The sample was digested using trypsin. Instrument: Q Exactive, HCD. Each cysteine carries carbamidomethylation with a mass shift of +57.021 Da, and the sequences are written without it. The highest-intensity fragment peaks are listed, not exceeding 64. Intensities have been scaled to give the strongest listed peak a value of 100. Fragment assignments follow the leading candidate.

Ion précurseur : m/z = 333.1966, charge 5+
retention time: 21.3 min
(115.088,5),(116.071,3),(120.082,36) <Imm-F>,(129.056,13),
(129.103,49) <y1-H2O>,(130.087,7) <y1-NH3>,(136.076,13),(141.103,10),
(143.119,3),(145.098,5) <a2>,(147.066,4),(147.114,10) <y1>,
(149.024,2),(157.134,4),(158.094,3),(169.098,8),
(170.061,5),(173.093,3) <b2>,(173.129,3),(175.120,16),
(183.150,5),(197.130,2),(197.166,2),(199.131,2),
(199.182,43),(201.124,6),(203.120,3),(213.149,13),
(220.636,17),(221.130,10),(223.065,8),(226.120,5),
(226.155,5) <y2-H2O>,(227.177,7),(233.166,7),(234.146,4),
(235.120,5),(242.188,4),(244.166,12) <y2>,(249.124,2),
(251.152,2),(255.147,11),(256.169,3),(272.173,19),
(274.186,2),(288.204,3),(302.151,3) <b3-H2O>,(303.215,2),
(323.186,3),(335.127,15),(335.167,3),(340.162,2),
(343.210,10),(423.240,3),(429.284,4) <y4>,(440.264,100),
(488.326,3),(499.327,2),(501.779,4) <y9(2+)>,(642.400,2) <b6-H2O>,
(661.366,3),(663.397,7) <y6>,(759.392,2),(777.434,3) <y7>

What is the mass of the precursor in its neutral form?
It comes to 1660.947 Da, via (m/z − 1.00728) × 5.

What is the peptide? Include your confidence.
ATFIKVPQNPHGKPK (confidence 99%)

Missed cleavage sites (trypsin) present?
1 altogether: after K5.